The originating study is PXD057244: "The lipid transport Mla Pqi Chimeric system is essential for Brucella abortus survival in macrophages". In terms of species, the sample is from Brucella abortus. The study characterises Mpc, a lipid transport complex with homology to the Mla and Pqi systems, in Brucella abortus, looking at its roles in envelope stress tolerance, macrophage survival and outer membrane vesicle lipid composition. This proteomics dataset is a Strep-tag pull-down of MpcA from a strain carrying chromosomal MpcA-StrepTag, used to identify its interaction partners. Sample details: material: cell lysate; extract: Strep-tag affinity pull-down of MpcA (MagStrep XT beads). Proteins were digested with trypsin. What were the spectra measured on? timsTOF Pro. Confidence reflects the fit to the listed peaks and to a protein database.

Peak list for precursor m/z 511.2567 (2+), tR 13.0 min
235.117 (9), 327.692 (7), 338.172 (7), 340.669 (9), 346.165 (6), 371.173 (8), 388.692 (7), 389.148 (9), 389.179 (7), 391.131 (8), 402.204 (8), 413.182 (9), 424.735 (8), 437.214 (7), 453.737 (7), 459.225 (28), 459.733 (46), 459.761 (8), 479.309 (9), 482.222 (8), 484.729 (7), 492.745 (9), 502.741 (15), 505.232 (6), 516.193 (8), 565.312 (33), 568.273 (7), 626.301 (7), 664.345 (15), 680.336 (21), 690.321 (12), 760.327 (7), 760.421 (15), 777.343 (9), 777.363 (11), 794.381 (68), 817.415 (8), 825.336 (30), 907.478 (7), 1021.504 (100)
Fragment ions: 340.67 = y5++, 388.69 = y6-H2O++, 389.18 = y6-NH3++, 437.21 = y3+, 502.74 = precursor-NH3++, 565.31 = y4+, 568.27 = b5-NH3+, 680.34 = y5+, 777.34 = y6-NH3+, 794.38 = y6+, 907.48 = y7+, 1021.50 = precursor+
Interpretation: NINDKFDR - 0.99
Elemental formula: C43H68N14O15
Error: -0.0 ppm
Intensity explained: 48%
Cleavages seen: 5 of 7
Species: Brucella abortus
Observed mass: 1020.499 Da
Residues whose order the peaks leave open: F6-R8